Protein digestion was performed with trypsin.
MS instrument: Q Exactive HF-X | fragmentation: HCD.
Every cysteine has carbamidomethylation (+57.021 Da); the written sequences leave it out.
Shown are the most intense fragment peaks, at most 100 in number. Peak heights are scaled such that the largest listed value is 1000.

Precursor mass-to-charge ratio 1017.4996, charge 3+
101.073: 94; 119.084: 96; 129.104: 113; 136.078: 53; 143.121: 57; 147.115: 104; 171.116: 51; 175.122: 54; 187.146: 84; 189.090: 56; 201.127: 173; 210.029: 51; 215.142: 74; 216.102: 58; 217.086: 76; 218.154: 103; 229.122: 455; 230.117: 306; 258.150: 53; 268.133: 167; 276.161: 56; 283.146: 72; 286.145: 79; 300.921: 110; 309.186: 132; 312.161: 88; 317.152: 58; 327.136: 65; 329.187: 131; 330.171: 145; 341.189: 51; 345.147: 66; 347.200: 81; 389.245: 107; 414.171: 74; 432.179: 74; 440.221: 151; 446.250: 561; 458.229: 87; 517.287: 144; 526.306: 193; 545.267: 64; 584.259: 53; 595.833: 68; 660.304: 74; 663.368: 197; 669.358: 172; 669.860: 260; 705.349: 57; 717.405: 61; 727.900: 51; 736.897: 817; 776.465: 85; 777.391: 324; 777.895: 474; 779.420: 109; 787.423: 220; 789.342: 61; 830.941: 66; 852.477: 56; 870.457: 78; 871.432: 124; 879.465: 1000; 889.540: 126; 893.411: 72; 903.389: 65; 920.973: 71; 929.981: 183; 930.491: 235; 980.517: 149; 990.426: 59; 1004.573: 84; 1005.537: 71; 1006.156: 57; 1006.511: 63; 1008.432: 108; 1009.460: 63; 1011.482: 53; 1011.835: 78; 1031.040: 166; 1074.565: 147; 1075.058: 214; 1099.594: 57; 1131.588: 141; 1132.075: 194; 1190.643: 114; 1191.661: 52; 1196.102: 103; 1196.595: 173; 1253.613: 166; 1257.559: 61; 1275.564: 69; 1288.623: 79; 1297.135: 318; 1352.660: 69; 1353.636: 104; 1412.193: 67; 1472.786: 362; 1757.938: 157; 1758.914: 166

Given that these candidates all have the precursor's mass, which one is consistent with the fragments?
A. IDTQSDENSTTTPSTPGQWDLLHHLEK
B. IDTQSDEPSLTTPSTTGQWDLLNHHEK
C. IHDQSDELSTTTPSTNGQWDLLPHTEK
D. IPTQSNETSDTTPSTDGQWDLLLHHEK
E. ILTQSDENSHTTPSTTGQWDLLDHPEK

A, sequence IDTQSDENSTTTPSTPGQWDLLHHLEK.

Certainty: 99%
Fragment assignments: 879.465 is y15++, 736.897 is y12++, 229.122 is b2, 1472.786 is y12, 1297.135 is y23++, 230.117 is internal TQ, 787.423 is y13++, 1075.058 is y19++ 13C, 663.368 is y5, 526.306 is y4, 1196.595 is y21++ 13C, 201.127 is a2, 268.133 is internal TPS-H2O, 1253.613 is y22++, 1031.040 is y18++, 1757.938 is y15, 440.221 is b4-H2O, 980.517 is y17++, 1074.565 is y19++, 330.171 is b3, 1131.588 is y20++, 889.540 is y7, 1190.643 is y9, 129.104 is y1-H2O, 389.245 is y3, 147.115 is y1, 1196.102 is y21++, 101.073 is imm Q, 312.161 is b3-H2O, 458.229 is b4, 1004.573 is y8, 1288.623 is y23-NH3++, 286.145 is internal TPS, 870.457 is y15-H2O++, 217.086 is internal DT, 432.179 is internal DTQS, 283.146 is internal PGQ, 1275.564 is b12-H2O, 1352.660 is y24-NH3++, 595.833 is y9++, 345.147 is internal DTQ, 830.941 is y14++, 903.389 is b8, 327.136 is internal DTQ-H2O, 545.267 is b5, 789.342 is b7, 216.102 is internal QS, 317.152 is internal TQS, 276.161 is y2, 189.090 is internal ST, 584.259 is internal PGQWD, 258.150 is y2-H2O